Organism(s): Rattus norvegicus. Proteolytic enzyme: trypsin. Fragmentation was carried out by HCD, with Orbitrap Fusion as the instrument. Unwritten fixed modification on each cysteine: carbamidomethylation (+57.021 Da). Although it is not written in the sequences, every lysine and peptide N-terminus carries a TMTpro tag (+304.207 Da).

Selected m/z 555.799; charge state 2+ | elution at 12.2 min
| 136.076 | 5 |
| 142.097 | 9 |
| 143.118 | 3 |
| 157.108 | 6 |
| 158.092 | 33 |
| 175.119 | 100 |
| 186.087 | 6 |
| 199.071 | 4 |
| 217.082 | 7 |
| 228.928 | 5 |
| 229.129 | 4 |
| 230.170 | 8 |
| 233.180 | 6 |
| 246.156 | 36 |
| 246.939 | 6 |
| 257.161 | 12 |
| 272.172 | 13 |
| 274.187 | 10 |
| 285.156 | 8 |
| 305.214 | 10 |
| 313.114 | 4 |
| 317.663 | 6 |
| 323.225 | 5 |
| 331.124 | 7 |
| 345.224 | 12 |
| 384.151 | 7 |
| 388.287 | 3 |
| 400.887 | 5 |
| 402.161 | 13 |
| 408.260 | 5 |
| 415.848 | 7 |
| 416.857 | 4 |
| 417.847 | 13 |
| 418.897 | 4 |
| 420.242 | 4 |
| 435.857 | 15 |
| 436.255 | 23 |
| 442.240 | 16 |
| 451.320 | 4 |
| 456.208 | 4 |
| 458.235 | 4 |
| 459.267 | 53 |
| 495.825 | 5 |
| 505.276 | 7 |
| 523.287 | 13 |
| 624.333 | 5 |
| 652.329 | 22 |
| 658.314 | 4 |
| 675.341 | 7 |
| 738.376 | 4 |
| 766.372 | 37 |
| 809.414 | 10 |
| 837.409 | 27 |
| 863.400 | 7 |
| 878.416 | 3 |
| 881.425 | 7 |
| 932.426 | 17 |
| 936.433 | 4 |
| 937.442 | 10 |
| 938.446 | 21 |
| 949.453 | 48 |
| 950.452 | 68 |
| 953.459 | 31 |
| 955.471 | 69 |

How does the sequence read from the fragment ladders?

The precursor at m/z 555.799 with charge 2+ has a neutral mass of 1109.583 Da.

The y series is read from the C-terminus and starts from water plus a proton (19.018):
y1 175.119: +156.101 = R
y2 274.187: +99.068 = V
y3 345.224: +71.037 = A
y4 459.267: +114.043 = N
y6 675.341: +216.074 = a gap consistent with D + T, or E + S
Gap from the last y ion to MH+: 435.25 = M with the terminal +304.21

b series, read from the N-terminus, starting from a proton (1.007):
b1 436.255: +435.248 = M with the terminal +304.21
b2 523.287: +87.032 = S
b3 652.329: +129.042 = E
b4 766.372: +114.043 = N
b5 837.409: +71.037 = A
End of the b ladder to MH+ - H2O: 255.17 = a gap consistent with R + V

Spectrum assigned to MSENAVR (calc. 1109.582 Da).

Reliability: 0.99
Peak identities:
175.119 y1
459.267 y4
766.372 b4
158.092 y1-NH3
837.409 b5
436.255 b1
652.329 b3
442.240 y4-NH3
523.287 b2
402.161 int SENA
257.161 y2-NH3
345.224 y3
809.414 a5
305.214 whole tag
274.187 y2
285.156 int NAV
331.124 int SEN
217.082 int SE
505.276 b2-H2O
675.341 y6
157.108 y1-H2O
186.087 int NA
624.333 a3
408.260 a1
738.376 a4
313.114 int SEN-H2O
658.314 y6-NH3
199.071 int SE-H2O